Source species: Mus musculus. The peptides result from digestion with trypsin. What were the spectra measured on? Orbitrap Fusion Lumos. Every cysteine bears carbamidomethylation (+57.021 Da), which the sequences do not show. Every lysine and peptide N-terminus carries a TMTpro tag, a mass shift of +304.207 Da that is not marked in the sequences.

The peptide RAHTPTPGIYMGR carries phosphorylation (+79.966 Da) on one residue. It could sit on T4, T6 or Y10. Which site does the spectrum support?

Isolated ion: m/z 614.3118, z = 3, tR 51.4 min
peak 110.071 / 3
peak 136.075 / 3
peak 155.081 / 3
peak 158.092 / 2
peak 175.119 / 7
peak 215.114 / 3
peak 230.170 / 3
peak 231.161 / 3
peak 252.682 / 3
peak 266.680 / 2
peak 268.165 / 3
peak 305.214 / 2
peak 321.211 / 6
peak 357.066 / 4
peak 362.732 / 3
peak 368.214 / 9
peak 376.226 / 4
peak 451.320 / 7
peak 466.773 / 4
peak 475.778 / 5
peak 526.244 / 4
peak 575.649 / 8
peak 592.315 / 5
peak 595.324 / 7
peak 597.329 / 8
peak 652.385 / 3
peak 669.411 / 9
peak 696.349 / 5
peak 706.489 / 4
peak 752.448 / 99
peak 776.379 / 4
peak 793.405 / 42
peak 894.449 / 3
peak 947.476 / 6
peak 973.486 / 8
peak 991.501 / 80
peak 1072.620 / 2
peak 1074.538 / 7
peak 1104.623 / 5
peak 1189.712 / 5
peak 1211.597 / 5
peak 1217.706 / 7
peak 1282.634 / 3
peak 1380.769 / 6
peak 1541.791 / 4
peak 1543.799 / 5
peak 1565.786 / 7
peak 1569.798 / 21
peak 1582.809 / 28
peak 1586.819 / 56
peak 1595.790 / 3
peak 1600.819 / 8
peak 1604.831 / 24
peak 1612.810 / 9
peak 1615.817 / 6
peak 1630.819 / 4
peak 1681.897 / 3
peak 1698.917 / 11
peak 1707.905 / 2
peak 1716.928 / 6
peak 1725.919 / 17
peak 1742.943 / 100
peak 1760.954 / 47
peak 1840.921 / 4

y8 at 894.449, b5 at 947.476 and y9 at 991.501 can be matched with the modification on T4, but not with it on T6. Looking at y7 at 793.405, b5 at 947.476 and y9 at 991.501, the match is with T4, not with Y10. Site: T4. Peptide: RAHT[+79.9663]PTPGIYMGR.

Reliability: secure
What each peak is: {"Imm-H": 110.071, "Imm-Y": 136.075, "internal PG": 155.081, "y1-NH3": 158.092, "y1": 175.119, "y2-NH3": 215.114, "b1(2+)": 231.161, "b2(2+)": 266.680, "internal PGI": 268.165, "intact tag": 305.214, "b6-H3PO4(2+)": 475.778, "y4": 526.244, "b3-NH3": 652.385, "b3": 669.411, "y6": 696.349, "b4-H3PO4": 752.448, "y7-NH3": 776.379, "y7": 793.405, "y8": 894.449, "b5": 947.476, "y9-H2O": 973.486, "y9": 991.501, "y10-H3PO4": 1074.538, "b8-H3PO4": 1104.623, "y11-H3PO4": 1211.597, "b9-H3PO4": 1217.706, "y12-H3PO4": 1282.634, "b10-H3PO4": 1380.769, "precursor": 1840.921}